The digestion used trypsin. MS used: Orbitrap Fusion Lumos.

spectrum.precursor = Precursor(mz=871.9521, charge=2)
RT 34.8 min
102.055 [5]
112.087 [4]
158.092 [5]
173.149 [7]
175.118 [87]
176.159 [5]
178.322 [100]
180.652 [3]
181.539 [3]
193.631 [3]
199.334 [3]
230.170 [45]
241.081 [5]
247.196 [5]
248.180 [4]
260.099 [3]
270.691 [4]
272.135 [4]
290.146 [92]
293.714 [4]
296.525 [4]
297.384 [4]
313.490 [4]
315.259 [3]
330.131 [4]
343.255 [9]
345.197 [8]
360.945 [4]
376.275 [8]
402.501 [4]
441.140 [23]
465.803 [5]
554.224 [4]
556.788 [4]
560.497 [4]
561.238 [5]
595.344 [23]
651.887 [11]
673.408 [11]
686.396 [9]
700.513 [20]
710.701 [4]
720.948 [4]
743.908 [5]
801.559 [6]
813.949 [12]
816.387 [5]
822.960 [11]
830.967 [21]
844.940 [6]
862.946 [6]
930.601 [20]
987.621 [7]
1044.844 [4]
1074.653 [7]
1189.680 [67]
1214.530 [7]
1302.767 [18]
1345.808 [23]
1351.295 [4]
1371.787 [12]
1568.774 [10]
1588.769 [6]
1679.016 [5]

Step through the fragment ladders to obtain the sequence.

With m/z 871.9521 and charge 2+, the precursor has a neutral mass of 1741.890 Da.

Take water plus a proton (19.018) as the start and read the y series from the C-terminus:
y1 175.118: +156.100 = R
y2 290.146: +115.028 = D
y3 441.140: +150.994 = C(+47.98)
y4 554.224: +113.084 = L/I
Subtracting the last y ion from MH+: 1188.67 = a gap (residues unknown)

b ions: N-terminus first, starting mass one proton (1.007):
b1 343.255: +342.248 = L/I with the terminal +229.16
b2 700.513: +357.258 = K(+229.16)
b3 801.559: +101.046 = T
b4 930.601: +129.042 = E
b5 987.621: +57.020 = G
b6 1074.653: +87.032 = S
b7 1189.680: +115.027 = D
b8 1302.767: +113.087 = L/I
b ion 1568.774: +266.007 = a gap (residues unknown)
MH+ less water exceeds the last b ion by 156.11, corresponding to R

matched_peptide = (+229.16)-LK(+229.16)TEGSDLC(+47.98)DR; calculated_mass = 1741.892 Da. These steps cannot tell L from I.

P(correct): 0.90
Marked peaks:
y2 290.15
y1 175.12
b7 1189.68
cleaved tag 230.17
b7++ 595.34
y3 441.14
b4 930.60
b2 700.51
b8 1302.77
b8++ 651.89
b10 1568.77
b1 343.26
b5 987.62
b6 1074.65
p-H2O++ 862.95
b3 801.56
imm. E 102.06
y1-NH3 158.09
y2-H2O 272.14
y4 554.22
imm. R-NH3 112.09
a1 315.26